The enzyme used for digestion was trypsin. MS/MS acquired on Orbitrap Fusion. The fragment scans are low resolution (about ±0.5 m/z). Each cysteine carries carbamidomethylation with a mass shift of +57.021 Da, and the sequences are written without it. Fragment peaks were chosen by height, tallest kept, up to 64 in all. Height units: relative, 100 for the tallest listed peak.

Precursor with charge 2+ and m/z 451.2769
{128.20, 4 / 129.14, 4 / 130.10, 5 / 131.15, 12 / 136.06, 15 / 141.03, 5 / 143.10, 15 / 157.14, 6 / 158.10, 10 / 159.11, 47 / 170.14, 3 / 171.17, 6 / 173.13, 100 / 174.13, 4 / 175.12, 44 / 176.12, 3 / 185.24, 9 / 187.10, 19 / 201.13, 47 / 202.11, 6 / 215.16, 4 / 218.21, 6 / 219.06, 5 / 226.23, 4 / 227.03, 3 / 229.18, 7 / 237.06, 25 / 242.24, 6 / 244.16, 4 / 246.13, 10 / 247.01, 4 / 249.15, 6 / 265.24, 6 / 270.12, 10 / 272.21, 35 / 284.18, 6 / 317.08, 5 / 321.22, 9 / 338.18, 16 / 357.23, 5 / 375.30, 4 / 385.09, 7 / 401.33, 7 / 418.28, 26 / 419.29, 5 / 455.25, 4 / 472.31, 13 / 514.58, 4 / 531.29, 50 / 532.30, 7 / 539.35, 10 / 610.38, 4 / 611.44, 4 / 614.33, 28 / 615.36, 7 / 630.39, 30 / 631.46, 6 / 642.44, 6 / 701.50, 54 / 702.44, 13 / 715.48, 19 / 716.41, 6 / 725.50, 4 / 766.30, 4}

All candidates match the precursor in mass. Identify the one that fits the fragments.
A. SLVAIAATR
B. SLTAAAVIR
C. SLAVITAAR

The answer is SLAVITAAR, option C.

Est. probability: 99%
Peak labels: 175.12 [y1], 246.13 [y2], 418.28 [y4], 531.29 [y5], 630.39 [y6], 701.50 [y7], 201.13 [b2], 272.21 [b3], 157.14 [y1-H2O], 158.10 [y1-NH3], 229.18 [y2-NH3], 173.13 [a2], 244.16 [a3], 419.29 [y4 13C], 532.30 [y5 13C], 631.46 [y6 13C], 702.44 [y7 13C]